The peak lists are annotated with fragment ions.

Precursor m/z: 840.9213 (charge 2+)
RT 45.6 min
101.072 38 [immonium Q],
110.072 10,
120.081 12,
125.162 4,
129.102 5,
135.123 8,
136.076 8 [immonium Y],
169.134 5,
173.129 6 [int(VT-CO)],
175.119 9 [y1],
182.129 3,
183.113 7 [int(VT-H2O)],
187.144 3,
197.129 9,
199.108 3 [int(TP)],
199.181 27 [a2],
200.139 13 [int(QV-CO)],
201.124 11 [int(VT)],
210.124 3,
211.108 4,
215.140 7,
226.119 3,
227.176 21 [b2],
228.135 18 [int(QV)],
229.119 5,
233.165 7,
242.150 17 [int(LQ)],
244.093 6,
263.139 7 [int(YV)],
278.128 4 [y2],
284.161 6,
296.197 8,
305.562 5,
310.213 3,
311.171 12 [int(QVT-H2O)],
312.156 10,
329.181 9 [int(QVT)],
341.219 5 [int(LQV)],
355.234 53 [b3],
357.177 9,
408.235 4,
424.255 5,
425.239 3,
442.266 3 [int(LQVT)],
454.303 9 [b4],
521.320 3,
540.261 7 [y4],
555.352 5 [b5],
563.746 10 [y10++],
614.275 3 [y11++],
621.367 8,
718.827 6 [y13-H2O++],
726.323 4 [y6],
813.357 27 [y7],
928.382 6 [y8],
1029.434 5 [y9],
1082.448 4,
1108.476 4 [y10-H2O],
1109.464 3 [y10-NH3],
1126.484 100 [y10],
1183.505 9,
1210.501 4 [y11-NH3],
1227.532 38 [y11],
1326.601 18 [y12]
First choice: LLQVTPTDSGEYVCR (prob. 0.99)
Modifications: none
Intensity explained: 75%
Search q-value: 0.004
Observed mass: 1679.828 Da
Order taken from the database: G10-E11, Y12-V13

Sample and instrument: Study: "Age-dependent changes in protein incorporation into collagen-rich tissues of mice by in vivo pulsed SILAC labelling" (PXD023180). organism=Mus musculus. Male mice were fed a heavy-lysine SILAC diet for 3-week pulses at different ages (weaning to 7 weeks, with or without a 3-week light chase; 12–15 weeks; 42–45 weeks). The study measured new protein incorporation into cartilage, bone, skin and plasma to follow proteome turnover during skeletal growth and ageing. Sample details: treatment: pulsed SILAC heavy lysine diet. Proteins were proteolysed with trypsin. Tandem mass spectra were obtained by HCD.